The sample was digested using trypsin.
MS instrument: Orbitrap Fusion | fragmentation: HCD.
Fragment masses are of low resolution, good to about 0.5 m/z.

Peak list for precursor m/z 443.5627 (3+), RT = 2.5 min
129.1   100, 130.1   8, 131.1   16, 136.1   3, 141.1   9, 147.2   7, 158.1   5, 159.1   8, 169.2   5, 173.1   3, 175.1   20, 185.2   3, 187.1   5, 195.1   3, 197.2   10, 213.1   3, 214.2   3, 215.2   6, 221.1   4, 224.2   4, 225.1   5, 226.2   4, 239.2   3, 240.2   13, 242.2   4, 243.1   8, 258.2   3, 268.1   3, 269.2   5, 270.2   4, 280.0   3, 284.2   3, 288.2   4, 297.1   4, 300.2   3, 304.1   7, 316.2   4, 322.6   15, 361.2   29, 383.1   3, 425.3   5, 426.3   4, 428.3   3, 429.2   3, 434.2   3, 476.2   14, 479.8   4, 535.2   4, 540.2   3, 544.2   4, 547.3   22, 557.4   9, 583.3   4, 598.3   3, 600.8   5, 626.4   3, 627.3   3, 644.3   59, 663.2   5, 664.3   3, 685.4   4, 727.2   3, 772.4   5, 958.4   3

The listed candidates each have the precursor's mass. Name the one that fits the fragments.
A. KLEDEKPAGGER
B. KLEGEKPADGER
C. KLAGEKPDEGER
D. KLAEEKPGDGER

It is B, KLEGEKPADGER. b and y ions with a match: 9 for A, 17 for B, 9 for C and 7 for D.

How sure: almost certain, 99%
Fragment ions:
y6	644.3
y3	361.2
y5	547.3
y1	175.1
y6++	322.6
y4	476.2
b5	557.4
y2	304.1
y7	772.4
y1-NH3	158.1
y11++	600.8
y10++	544.2
b2-H2O	224.2
b6	685.4
y9++	479.8
b2	242.2
a2	214.2
y9	958.4
b4	428.3
b5-NH3	540.2